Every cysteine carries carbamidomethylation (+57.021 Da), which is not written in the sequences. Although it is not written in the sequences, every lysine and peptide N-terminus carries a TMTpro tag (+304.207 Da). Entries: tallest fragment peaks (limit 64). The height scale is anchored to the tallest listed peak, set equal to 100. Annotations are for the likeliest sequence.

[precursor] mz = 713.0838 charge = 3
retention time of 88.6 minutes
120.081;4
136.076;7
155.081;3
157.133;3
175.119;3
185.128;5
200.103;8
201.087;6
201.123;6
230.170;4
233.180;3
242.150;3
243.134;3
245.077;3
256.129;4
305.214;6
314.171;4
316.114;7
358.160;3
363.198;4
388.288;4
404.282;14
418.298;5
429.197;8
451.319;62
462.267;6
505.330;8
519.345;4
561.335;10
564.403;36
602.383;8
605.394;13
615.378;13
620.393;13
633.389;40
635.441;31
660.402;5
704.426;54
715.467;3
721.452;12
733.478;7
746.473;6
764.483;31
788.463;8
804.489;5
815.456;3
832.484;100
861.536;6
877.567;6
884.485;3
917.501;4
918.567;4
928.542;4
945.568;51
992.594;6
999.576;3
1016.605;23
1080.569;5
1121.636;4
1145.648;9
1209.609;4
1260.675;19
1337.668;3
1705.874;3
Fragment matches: 832.48: b5; 451.32: y1; 704.43: b4; 945.57: b6; 633.39: b3; 564.40: y2; 764.48: y4; 635.44: y3; 1016.61: b7; 1260.68: b9; 404.28: b1; 615.38: b3-H2O; 605.39: a3; 1145.65: b8; 429.20: int(LAED); 200.10: int(QA); 505.33: b2; 316.11: int(AED); 305.21: intact tag; 992.59: y6; 877.57: y5; 746.47: y4-H2O; 201.09: int(AE); 804.49: a5; 185.13: int(LA); 928.54: b6-NH3; 1121.64: y7; 314.17: int(LAE); 243.13: int(IE); 245.08: int(ED); 358.16: int(EDI); 815.46: b5-NH3; 999.58: b7-NH3; 242.15: int(QL); 157.13: int(LA-CO)
Sequence: VTQAQLAEDIEALK
Estimated probability: 99%
Mods: only the fixed ones | Monoisotopic mass: 2136.2287 Da | Mass error: +0.4 ppm | Bond coverage: 13 of 13 | Protein: Transmembrane and coiled-coil domain family 3 (Tmcc3, A0ABK0LNJ4) | Protein's organism: Rattus norvegicus | Observed mass: 2136.230 Da | Order not shown by the fragments: none

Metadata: The sample material stems from Rattus norvegicus. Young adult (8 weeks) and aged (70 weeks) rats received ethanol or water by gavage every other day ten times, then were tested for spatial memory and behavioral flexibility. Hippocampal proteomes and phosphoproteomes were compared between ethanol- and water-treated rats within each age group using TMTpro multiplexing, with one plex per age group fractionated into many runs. The sample: material: hippocampus; time: aged (70 weeks old at start); tmt mix: ethanol gavage and water gavage rats; fraction: 22. The peptides result from digestion with trypsin. The instrument was Q Exactive HF.